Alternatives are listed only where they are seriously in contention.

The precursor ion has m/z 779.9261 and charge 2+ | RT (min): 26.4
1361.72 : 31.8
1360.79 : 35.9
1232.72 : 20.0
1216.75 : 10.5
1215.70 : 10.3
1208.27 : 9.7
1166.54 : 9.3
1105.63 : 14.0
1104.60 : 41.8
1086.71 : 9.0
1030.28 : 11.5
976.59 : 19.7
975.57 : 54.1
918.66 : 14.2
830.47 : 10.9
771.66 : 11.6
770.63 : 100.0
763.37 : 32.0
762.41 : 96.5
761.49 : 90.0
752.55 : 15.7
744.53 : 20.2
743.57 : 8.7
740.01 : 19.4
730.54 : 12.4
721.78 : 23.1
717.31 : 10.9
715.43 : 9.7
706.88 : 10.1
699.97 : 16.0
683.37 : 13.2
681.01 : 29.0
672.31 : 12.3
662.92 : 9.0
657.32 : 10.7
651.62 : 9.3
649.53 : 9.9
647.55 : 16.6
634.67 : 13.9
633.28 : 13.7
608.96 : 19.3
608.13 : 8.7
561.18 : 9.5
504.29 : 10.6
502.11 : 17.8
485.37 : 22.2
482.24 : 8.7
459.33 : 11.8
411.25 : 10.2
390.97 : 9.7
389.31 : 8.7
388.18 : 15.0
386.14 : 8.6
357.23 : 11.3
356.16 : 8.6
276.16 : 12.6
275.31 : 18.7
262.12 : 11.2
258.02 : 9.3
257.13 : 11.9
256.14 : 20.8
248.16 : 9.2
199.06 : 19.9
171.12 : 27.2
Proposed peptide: VVGAQEGSSAVDAIKK (0.99)
Molecular formula: C66H115N19O24; Monoisotopic mass: 1557.8362 Da; Share of listed intensity explained: 42%; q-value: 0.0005; Observed mass: 1557.838 Da; Stretches of unproven order: A10-D12
Fragment matches: 171.12 a2, 199.06 b2, 256.14 b3, 275.31 y2, 388.18 y3, 459.33 y4, 681.01 y14(2+), 730.54 y15(2+), 744.53 y7, 770.63 precursor-H2O(2+), 918.66 y9, 975.57 y10, 976.59 y10 isotope, 1104.60 y11, 1105.63 y11 isotope, 1215.70 y12-NH3, 1232.72 y12, 1360.79 y14, 1361.72 y14 isotope

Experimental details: Recorded for this sample: organism: enrichment culture (Acetobacterium wieringae and Comamonas sp.); material: cells; medium: H2/bicarbonate minimal medium; treatment: no isoprene; time: 10 days. The protein sample was treated with trypsin for digestion. The fragmentation method was HCD, and the measurements were made on Orbitrap Fusion Lumos. Low-resolution MS/MS; allow 0.5 m/z on fragment masses.